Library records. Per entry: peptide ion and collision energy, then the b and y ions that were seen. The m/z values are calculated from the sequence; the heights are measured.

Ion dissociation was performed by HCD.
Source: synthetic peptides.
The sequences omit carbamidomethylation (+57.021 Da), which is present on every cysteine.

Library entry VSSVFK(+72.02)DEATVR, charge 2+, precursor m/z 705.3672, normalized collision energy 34
• 175.119   14 = y1
• 187.108   15 = b2
• 274.140   9 = b3
• 274.187   3 = y2
• 373.208   2 = b4
• 375.235   7 = y3
• 445.733   3 = y7++
• 446.272   15 = y4
• 519.267   14 = y8++
• 568.801   1 = y9++
• 575.315   25 = y5
• 690.342   58 = y6
• 890.458   56 = y7
• 1037.526   100 = y8
• 1136.595   14 = y9
• 1223.627   22 = y10
• 1310.659   13 = y11

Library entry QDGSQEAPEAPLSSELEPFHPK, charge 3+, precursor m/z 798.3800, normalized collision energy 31
• 147.113   12 = y1
• 191.116   2 = y3++
• 244.093   18 = b2
• 244.166   67 = y2
• 301.114   5 = b3
• 388.146   19 = b4
• 434.240   8 = y7++
• 516.205   11 = b5
• 542.277   9 = y9++
• 625.346   100 = y5
• 690.862   46 = y12++
• 716.285   40 = b7
• 726.380   20 = y13++
• 754.388   36 = y6
• 813.337   4 = b8
• 839.428   37 = y15++
• 867.472   27 = y7
• 874.946   7 = y16++
• 939.468   9 = y17++
• 942.380   11 = b9
• 996.515   16 = y8
• 1013.417   41 = b10
• 1075.524   4 = y20++
• 1083.547   46 = y9
• 1170.579   45 = y10
• 1380.716   26 = y12
• 1451.753   10 = y13
• 1677.848   8 = y15
• 1748.885   2 = y16

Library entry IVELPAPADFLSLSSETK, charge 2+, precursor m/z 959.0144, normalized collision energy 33
• 147.113   3 = y1
• 213.160   89 = b2
• 248.160   6 = y2
• 342.202   100 = b3
• 377.203   1 = y3
• 455.286   7 = b4
• 464.235   4 = y4
• 551.267   11 = y5
• 552.339   1 = b5
• 623.376   1 = b6
• 647.830   21 = y12++
• 664.351   7 = y6
• 683.348   3 = y13++
• 731.875   4 = y14++
• 751.383   25 = y7
• 788.417   3 = y15++
• 864.467   12 = y8
• 1011.536   15 = y9
• 1053.562   1 = b10
• 1126.563   12 = y10
• 1197.600   8 = y11
• 1294.652   56 = y12
• 1365.690   11 = y13
• 1462.742   78 = y14
• 1575.826   3 = y15
• 1704.869   2 = y16

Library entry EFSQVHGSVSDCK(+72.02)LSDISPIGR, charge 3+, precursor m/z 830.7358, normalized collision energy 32
• 175.119   100 = y1
• 221.642   4 = y4++
• 232.140   12 = y2
• 277.118   5 = b2
• 345.224   5 = y3
• 379.214   8 = y7++
• 442.277   17 = y4
• 492.209   1 = b4
• 529.309   12 = y5
• 591.277   1 = b5
• 642.393   14 = y6
• 757.420   14 = y7
• 823.878   7 = b14++
• 844.452   41 = y8
• 957.536   25 = y9
• 971.458   8 = b9
• 981.449   19 = b17++
• 1058.490   2 = b10
• 1064.029   3 = y19++
• 1073.491   8 = b19++
• 1173.517   4 = b11

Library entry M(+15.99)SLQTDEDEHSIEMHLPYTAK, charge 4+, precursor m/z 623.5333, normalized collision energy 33
• 147.113   37 = y1
• 218.150   12 = y2
• 235.075   31 = b2
• 290.160   9 = y5++
• 319.198   16 = y3
• 348.159   19 = b3
• 415.232   5 = y7++
• 476.217   3 = b4
• 476.243   2 = y12+++
• 480.752   7 = y8++
• 482.261   5 = y4
• 579.314   100 = y5
• 638.956   4 = y16+++
• 645.251   3 = b11++
• 645.332   10 = y11++
• 672.639   12 = y17+++
• 692.398   27 = y6
• 713.861   7 = y12++
• 766.315   4 = b13++
• 778.382   4 = y13++
• 829.457   9 = y7
• 835.896   5 = y14++
• 900.417   7 = y15++
• 957.931   9 = y16++
• 960.497   9 = y8
• 1008.454   16 = y17++
• 1072.484   3 = y18++
• 1089.540   11 = y9
• 1202.624   3 = y10
• 1289.656   6 = y11
• 1426.715   3 = y12

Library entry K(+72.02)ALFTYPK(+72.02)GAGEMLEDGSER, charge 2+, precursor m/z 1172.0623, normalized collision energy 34
• 175.119   21 = y1
• 272.160   34 = b2
• 385.245   70 = b3
• 448.215   63 = y4
• 563.242   10 = y5
• 774.354   14 = y14++
• 936.409   12 = y8
• 1122.473   17 = y10
• 1150.614   13 = b9
• 1193.510   9 = y11
• 1250.532   32 = y12
• 1450.648   10 = y13
• 1547.701   100 = y14
• 1710.764   20 = y15
• 1811.812   10 = y16
• 1958.880   6 = y17

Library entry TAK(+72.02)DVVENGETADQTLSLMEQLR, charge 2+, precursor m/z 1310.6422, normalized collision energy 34
• 173.092   8 = b2
• 175.119   47 = y1
• 288.203   20 = y2
• 373.208   54 = b3
• 416.262   42 = y3
• 488.235   91 = b4
• 545.304   36 = y4
• 587.304   52 = b5
• 676.345   58 = y5
• 686.372   12 = b6
• 789.429   42 = y6
• 815.415   9 = b7
• 876.461   100 = y7
• 986.479   5 = b9
• 989.545   43 = y8
• 1090.593   41 = y9
• 1218.651   65 = y10
• 1333.678   52 = y11
• 1404.715   45 = y12
• 1505.763   59 = y13
• 1634.805   13 = y14
• 1691.827   48 = y15
• 1805.870   40 = y16
• 1934.912   32 = y17